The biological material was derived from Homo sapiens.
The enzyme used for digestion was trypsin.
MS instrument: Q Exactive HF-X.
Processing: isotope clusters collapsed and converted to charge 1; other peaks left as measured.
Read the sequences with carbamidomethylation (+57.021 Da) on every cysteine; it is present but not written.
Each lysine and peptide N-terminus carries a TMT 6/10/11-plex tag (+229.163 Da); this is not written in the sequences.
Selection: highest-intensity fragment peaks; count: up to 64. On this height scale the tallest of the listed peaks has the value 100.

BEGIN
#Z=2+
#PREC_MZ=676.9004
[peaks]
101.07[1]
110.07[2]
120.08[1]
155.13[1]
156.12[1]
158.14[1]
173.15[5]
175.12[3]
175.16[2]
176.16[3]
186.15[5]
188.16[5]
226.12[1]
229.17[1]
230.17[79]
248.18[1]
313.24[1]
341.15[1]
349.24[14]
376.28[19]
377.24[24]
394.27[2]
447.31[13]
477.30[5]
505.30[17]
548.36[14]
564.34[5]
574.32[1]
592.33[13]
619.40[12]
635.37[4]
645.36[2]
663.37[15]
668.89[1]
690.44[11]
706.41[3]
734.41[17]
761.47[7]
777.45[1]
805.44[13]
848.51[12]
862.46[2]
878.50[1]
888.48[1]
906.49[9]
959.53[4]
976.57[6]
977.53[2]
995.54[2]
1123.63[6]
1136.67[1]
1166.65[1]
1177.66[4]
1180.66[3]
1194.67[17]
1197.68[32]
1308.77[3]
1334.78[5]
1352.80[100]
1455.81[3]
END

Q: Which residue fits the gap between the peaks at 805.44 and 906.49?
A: The observed gap, 101.05, agrees with the residue mass of threonine (T), 101.05.

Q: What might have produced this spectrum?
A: FQSAAATAK (confident)

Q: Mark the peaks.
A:
mz,ion
101.07,immonium Q
120.08,immonium F
230.17,intact tag
349.24,a1
376.28,y1
377.24,b1
447.31,y2
477.30,a2
505.30,b2
548.36,y3
564.34,a3
574.32,b3-H2O
592.33,b3
619.40,y4
635.37,a4
645.36,b4-H2O
663.37,b4
690.44,y5
706.41,a5
734.41,b5
761.47,y6
777.45,a6
805.44,b6
848.51,y7
878.50,a7
888.48,b7-H2O
906.49,b7
976.57,y8
977.53,b8
1352.80,p

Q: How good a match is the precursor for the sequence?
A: A theoretical m/z of 676.9005 puts the error at -0.2 ppm.

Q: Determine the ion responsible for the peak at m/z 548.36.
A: Peak m/z 548.36 -> y3: the last 3 residues (TAK), charge 1+.